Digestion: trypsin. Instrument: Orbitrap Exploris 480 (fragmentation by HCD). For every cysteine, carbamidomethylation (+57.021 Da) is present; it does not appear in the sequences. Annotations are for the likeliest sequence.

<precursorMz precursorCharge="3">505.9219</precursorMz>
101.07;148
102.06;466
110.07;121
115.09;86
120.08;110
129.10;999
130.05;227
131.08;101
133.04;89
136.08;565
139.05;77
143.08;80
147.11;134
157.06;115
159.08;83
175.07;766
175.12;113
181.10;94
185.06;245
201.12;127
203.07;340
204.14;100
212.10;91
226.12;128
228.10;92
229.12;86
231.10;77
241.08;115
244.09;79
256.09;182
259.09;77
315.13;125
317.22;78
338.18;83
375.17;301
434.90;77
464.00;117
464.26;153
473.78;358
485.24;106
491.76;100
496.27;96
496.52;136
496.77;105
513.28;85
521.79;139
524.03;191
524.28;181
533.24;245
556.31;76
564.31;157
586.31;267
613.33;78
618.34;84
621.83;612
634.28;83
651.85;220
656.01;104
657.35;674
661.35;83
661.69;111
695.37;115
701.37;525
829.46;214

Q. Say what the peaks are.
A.
375.17,y(3) +PQM
701.37,y(6) +PTK
829.46,y(7) +K
521.79,y(9) 2+ +NV
586.31,y(10) 2+ +E
621.83,y(11) 2+ +A
657.35,y(12) 2+ +A
203.07,b(2) +DS
513.28,y(9)-NH3 2+
185.06,b(2)-H2O
256.09,b(3)-H2O
175.07,a(2)
315.13,int(AEN)
101.07,imm(Q)
102.06,imm(E)

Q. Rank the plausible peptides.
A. DSAAENVKPTKPQM
Probability: 0.99

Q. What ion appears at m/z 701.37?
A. Peak m/z 701.37 -> y(6): the last 6 residues (PTKPQM), charge 1+.